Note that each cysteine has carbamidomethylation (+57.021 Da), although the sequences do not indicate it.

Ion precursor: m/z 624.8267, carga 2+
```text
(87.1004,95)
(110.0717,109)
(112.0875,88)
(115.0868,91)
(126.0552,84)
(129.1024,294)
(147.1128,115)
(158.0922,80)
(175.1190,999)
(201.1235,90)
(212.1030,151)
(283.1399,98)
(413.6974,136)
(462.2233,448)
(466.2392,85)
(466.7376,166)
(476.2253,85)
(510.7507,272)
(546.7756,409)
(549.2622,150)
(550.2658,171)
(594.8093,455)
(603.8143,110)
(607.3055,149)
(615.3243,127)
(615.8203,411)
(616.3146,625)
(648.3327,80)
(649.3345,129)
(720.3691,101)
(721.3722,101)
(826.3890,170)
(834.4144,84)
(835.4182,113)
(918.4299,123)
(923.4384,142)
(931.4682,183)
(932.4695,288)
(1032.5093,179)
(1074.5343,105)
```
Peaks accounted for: 175.1190 [y1 +R]; 476.2253 [b4]; 918.4299 [b8]; 1074.5343 [b9 +R]; 158.0922 [y1-NH3]; 615.8203 [prec-H2O 2+]; 616.3146 [prec-NH3 2+]; 112.0875 [imm(R-NH3)]
Call: GFRDLEAERR, probability 90%
Modified residues: none | Formula: C52H85N19O17 | Precursor mass error: +1.4 ppm | Intensity explained: 32% | Cleavages seen: 3 of 9 | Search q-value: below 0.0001 | Source protein: fumarate hydratase (EmuJ_000256500, A0A087W2H9) | Taxon: Echinococcus multilocularis | Precursor neutral mass: 1247.639 Da | Residues the ladder does not order: G1-D4, L5-E8

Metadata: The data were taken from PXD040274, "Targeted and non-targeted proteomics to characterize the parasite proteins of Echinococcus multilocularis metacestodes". The sample material stems from Echinococcus multilocularis. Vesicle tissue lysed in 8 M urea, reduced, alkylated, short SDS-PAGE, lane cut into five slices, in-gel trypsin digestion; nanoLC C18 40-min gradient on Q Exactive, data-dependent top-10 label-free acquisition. Recorded for this sample: material: metacestode vesicle tissue; method: nanoLC C18, Q Exactive, data-dependent label-free. Enzyme used for proteolysis: trypsin. The fragments were produced by HCD.